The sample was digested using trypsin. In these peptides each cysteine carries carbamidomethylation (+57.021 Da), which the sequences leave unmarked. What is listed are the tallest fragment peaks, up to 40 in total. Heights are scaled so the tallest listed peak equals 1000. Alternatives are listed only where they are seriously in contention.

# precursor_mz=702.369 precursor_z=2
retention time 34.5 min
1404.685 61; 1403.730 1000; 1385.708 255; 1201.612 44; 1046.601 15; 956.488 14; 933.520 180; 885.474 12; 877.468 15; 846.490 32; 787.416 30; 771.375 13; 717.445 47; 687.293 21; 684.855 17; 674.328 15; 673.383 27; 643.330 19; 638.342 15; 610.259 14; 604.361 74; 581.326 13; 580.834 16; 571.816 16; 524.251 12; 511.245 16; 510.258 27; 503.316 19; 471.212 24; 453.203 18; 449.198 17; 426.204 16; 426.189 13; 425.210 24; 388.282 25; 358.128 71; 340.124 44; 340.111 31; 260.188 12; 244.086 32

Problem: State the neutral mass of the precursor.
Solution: That works out to 1402.723 Da: (m/z − 1.00728) × 2.

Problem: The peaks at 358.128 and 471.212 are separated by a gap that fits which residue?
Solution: The gap comes to 113.084. The residue that fits is leucine or isoleucine (L/I), residue mass 113.084.

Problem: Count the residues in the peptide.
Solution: It contains 12 residues.

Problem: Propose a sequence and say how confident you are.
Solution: ENNISEITDKLK (0.99)

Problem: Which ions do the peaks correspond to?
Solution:
precursor	1403.730
y8	933.520
y5	604.361
b3	358.128
y6	717.445
b3-18	340.124
y7	846.490
b4	471.212
b6	687.293
y4	503.316
b4-18	453.203
y10-18^2+	571.816
y10^2+	580.834
y9	1046.601

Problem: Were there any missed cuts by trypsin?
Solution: Missed cleavages: 1; C-terminal to K10.

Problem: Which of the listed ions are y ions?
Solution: y4, y5, y6, y7, y8, y9 and y10.